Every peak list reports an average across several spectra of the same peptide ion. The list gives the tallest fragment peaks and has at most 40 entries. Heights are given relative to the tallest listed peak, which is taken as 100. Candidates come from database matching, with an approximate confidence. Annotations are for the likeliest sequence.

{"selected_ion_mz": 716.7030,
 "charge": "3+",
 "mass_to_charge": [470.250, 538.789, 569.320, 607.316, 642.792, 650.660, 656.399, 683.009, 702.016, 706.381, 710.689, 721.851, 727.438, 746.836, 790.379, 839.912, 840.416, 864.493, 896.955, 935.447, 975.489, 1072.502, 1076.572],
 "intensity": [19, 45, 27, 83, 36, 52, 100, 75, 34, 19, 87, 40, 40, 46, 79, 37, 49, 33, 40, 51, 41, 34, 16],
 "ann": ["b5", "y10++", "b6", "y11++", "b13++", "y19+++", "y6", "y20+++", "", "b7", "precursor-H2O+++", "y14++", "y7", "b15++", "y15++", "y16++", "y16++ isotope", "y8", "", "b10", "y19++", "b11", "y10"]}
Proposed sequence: TPGTLVHGGDHPDHAPITIGR
Probability correct: 90%
Other candidates: none found
Chemical formula: C93H146N30O29 | Intensity explained: 93% | Stretches of unproven order: G3-L5, G8-D10, P12-D13, P16-R21

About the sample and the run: Sample from Zea mays. For these spectra the fragmentation method was CID.